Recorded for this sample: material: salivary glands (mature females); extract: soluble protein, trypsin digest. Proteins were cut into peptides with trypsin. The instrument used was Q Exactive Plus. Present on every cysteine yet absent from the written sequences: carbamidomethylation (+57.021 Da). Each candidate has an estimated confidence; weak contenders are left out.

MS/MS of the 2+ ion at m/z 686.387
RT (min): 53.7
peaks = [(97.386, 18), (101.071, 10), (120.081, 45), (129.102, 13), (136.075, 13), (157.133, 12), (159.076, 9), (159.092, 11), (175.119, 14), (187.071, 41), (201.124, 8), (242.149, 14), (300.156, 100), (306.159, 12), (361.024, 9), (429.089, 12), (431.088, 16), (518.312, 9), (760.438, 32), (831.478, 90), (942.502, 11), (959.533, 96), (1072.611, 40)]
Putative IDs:
- DALLQAELLVMR, 0.99
Modified residues: none; Chemical formula: C60H106N16O18S; Share of listed intensity explained: 75%; Cleavages seen: 8 of 11; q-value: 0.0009; Precursor neutral mass: 1370.759 Da; Order not shown by the fragments: D1-A2, E7-L8, L9-V10
Annotated peaks:
* 101.07 = Q immonium
* 159.08 = a2+
* 175.12 = y1+
* 187.07 = b2+
* 242.15 = internal-LQ
* 300.16 = b3+
* 306.16 = y2+
* 518.31 = y4+
* 760.44 = y6+
* 831.48 = y7+
* 942.50 = y8-NH3+
* 959.53 = y8+
* 1072.61 = y9+